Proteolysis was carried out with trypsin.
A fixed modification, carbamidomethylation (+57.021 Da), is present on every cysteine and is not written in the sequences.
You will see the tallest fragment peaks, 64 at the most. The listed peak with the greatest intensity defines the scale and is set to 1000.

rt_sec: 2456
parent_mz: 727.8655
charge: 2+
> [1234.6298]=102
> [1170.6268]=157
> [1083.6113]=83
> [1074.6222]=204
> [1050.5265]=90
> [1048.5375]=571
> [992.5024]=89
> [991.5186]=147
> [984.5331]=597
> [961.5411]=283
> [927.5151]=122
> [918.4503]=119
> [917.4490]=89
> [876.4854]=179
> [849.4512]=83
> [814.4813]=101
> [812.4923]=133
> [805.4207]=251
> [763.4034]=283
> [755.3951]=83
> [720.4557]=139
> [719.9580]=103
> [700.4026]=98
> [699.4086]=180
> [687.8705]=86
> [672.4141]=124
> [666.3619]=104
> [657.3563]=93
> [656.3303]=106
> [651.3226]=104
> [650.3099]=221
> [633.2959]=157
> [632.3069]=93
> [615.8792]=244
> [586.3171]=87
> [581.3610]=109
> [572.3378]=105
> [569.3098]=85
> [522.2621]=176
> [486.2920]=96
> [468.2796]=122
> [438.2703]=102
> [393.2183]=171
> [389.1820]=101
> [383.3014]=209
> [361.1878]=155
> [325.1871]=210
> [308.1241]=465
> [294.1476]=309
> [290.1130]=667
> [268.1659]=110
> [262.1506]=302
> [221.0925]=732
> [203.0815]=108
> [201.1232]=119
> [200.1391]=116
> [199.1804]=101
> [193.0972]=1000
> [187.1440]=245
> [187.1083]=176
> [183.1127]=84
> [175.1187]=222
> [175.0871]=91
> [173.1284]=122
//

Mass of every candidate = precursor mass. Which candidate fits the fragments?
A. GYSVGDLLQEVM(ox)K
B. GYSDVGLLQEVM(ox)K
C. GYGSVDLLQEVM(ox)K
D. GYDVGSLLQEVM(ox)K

Answer: A
b and y ions matched to peaks: 12 for A, 10 for B, 10 for C and 9 for D.

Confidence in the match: 99%
Peaks accounted for:
m/z 187.1083: int(SV)
m/z 193.0972: a2+
m/z 203.0815: b2-H2O+
m/z 221.0925: b2+
m/z 290.1130: b3-H2O+
m/z 294.1476: y2+
m/z 308.1241: b3+
m/z 389.1820: b4-H2O+
m/z 393.2183: y3+
m/z 522.2621: y4+
m/z 586.3171: y5-CH4SO+
m/z 632.3069: y5-H2O+
m/z 633.2959: y5-NH3+
m/z 650.3099: y5+
m/z 699.4086: y6-CH4SO+
m/z 763.4034: y6+
m/z 805.4207: b8+
m/z 812.4923: y7-CH4SO+
m/z 876.4854: y7+
m/z 927.5151: y8-CH4SO+
m/z 984.5331: y9-CH4SO+
m/z 991.5186: y8+
m/z 1048.5375: y9+
m/z 1083.6113: y10-CH4SO+
m/z 1234.6298: y11+